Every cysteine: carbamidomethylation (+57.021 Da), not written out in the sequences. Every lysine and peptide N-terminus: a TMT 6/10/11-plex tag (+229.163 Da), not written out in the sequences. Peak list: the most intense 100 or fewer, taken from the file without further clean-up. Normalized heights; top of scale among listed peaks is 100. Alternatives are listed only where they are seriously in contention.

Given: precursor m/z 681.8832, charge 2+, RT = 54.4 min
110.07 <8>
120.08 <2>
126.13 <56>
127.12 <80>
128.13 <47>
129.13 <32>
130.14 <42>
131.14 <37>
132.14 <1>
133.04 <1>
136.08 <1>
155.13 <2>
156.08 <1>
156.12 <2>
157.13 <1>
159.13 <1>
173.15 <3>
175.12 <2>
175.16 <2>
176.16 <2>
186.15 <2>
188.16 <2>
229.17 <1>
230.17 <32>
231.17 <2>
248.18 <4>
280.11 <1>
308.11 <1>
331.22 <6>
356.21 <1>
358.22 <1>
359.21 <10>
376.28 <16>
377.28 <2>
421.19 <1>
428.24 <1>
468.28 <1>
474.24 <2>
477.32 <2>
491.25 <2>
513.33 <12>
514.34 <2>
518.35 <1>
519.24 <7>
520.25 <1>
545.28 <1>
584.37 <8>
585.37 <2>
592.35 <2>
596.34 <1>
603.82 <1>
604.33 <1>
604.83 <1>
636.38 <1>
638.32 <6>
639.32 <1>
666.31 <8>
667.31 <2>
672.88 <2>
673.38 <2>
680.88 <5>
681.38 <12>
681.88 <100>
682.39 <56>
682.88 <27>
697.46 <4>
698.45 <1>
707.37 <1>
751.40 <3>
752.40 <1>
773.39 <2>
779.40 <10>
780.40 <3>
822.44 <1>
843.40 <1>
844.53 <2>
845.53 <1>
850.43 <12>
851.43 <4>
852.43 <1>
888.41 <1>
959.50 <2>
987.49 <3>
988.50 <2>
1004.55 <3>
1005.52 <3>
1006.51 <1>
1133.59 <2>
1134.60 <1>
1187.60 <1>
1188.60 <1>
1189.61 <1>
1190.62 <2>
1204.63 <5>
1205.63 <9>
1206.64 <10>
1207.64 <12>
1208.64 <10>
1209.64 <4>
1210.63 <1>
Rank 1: ECFLAHK
How sure: 98%
PTMs: only the fixed ones
Elemental formula: C56[13C]8H101N13[15N]2O15S
Monoisotopic mass: 1361.7531 Da
Intensity explained: 81%
Backbone bonds with an ion: 6 of 6
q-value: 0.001
Measured neutral mass: 1361.752 Da
Specificity: one end was not made by the enzyme
Interpreted peaks: imm. H (110.07), imm. F (120.08), tag reporter (126.13), tag reporter (127.12), tag reporter (128.13), tag reporter (129.13), tag reporter (130.14), tag reporter (131.14), tag reporter M+1 (132.14), imm. C(cam) (133.04), whole tag (230.17), whole tag M+1 (231.17), internal CF-CO (280.11), internal CF (308.11), a1+ (331.22), b1+ (359.21), y1+ (376.28), y1+ M+1 (377.28), internal CFL (421.19), a2+ (491.25), y2+ (513.33), y2+ M+1 (514.34), b2+ (519.24), b2+ M+1 (520.25), y3+ (584.37), y3+ M+1 (585.37), a3+ (638.32), a3+ M+1 (639.32), b3+ (666.31), b3+ M+1 (667.31), parent-H2O++ (672.88), parent-H2O++ M+1 (673.38), parent++ (681.88), parent++ M+1 (682.39), y4+ (697.46), y4+ M+1 (698.45), a4+ (751.40), a4+ M+1 (752.40), b4+ (779.40), b4+ M+1 (780.40), a5+ (822.44), y5+ (844.53), y5+ M+1 (845.53), b5+ (850.43), b5+ M+1 (851.43), a6+ (959.50), b6+ (987.49), b6+ M+1 (988.50), y6+ (1004.55)

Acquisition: The biological source of the sample is Canis lupus. enzyme=trypsin. The peptides were measured on Q Exactive.